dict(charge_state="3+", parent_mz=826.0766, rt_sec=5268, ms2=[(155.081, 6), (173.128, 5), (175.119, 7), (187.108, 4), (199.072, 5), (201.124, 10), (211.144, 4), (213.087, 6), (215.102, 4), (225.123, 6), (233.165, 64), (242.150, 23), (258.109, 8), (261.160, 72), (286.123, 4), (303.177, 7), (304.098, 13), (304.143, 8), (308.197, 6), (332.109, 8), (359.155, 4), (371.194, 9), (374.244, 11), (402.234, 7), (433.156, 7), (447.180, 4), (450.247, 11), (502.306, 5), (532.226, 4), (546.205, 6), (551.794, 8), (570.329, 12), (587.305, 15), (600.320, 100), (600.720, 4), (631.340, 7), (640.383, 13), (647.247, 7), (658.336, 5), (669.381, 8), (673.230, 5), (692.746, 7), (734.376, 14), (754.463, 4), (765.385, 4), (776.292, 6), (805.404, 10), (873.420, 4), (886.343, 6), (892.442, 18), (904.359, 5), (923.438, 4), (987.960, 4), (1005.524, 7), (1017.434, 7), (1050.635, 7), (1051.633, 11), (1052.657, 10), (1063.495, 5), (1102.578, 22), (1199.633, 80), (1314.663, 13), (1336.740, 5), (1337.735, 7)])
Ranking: {"FLLQETSEDVDPPLSAFHFQR": "99%"}
Chemical formula: C113H166N28O35
Calculated monoisotopic mass: 2475.2070 Da
Precursor error: +0.4 ppm
Matched intensity: 74%
Bonds covered: 16 of 20
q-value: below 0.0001
From protein: Laminin subunit gamma 3 (LAMC3, F1N0T1)
Position in protein: 608-628
Measured neutral mass: 2475.208 Da
Fragment annotation: 175.119 y1; 303.177 y2; 450.247 y3; 587.305 y4; 734.376 y5; 805.404 y6; 892.442 y7; 1005.524 y8; 1102.578 y9; 551.794 y9^2+; 1199.633 y10; 600.320 y10^2+; 1314.663 y11; 923.438 y16^2+; 987.960 y17^2+; 261.160 b2; 374.244 b3; 502.306 b4; 631.340 b5; 1063.495 b9; 233.165 a2; 173.128 int. LS-CO; 187.108 int. DV-CO; 201.124 int. LS; 211.144 int. PL; 213.087 int. DP; 215.102 int. DV; 242.150 int. LQ; 258.109 int. QE; 308.197 int. PPL; 332.109 int. SED; 359.155 int. QET; 371.194 int. LQE; 433.156 int. TSED

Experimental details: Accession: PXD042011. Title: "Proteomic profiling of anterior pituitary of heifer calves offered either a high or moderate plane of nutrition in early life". The sample is from Bos taurus. The protein sample was treated with trypsin for digestion. The instrument was Q Exactive HF, and the fragmentation method was HCD.